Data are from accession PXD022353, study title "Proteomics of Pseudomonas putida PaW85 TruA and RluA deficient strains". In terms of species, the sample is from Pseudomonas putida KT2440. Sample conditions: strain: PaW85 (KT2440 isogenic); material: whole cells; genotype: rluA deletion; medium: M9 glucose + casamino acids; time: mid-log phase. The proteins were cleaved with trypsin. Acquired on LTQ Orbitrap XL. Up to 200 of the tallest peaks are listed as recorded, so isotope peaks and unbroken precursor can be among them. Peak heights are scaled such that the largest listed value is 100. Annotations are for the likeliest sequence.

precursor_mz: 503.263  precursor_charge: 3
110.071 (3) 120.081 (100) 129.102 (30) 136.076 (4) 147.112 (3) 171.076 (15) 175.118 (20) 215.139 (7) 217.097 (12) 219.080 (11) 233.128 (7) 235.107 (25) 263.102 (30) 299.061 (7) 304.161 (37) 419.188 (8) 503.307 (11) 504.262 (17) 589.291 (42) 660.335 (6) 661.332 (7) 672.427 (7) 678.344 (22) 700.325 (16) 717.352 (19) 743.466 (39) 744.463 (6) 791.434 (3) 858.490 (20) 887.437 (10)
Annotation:
y1	175.118
y2	304.161
y3	419.188
y5	589.291
y6	717.352
b6	678.344
b7	791.434
y6-NH3	700.325
b6-H2O	660.335
int. FD-CO	235.107
int. FD	263.102
Imm-F	120.081
Putative peptide: KSLFDSIQGLDER
P(correct): 99%
Modified residues: none
Intensity explained: 60%
Bonds covered: 6 of 12
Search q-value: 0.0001
Source protein: Glycosyl transferase, group 2 family protein (PP_1792, Q88LY4)
Protein's organism: Pseudomonas putida
Precursor neutral mass: 1506.767 Da
Order not fixed by the main ion series: K1-S6, G9-L10